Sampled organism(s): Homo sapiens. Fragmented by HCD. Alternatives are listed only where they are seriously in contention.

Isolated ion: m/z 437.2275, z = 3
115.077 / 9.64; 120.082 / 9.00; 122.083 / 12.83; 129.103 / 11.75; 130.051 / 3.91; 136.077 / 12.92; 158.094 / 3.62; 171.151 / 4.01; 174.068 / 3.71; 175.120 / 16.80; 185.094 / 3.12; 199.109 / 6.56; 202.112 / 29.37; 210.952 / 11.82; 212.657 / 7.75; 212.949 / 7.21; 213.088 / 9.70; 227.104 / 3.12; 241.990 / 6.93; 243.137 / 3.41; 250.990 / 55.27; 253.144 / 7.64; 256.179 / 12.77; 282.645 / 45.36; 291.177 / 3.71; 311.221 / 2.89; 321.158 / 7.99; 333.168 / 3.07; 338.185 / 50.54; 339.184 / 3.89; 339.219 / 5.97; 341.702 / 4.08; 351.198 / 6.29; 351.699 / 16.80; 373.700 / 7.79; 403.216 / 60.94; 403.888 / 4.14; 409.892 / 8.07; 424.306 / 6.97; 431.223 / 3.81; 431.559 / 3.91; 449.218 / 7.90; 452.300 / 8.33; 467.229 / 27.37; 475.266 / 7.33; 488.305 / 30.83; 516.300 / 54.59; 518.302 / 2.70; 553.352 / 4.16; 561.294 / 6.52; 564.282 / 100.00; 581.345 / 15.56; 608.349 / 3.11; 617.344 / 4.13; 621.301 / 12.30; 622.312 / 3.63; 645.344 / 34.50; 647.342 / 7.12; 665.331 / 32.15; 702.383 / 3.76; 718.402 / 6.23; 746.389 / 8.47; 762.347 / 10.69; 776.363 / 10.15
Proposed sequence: RVM[Oxidation]LETPEYR
How sure: 99%
Mods: oxidation on M3
Mass error: +8.4 ppm
Explained intensity: 68%
Bonds covered: 8 of 9
From protein: CYFIP-related Rac1 interactor B (CYRIB, Q9NUQ9)
Location: 232-241
Protein's organism: Homo sapiens
Precursor neutral mass: 1308.661 Da
Order not fixed by the main ion series: R1-V2
Assigned peaks: 136.077 -> imm(Y); 158.094 -> y1-NH3; 175.120 -> y1; 199.109 -> internal-TP; 202.112 -> b3(2+); 227.104 -> internal-PE; 243.137 -> internal-LE; 256.179 -> b2; 282.645 -> y4(2+); 321.158 -> y2-NH3; 333.168 -> y5(2+); 338.185 -> y2; 339.219 -> b3-CH4SO; 373.700 -> b6(2+); 403.216 -> b3; 431.223 -> precursor-H2O(3+); 431.559 -> precursor-H2O(3+)+i; 449.218 -> y3-H2O; 452.300 -> b4-CH4SO; 467.229 -> y3; 488.305 -> a4; 516.300 -> b4; 564.282 -> y4; 581.345 -> b5-CH4SO; 645.344 -> b5; 665.331 -> y5; 718.402 -> a6; 746.389 -> b6; 776.363 -> y6-H2O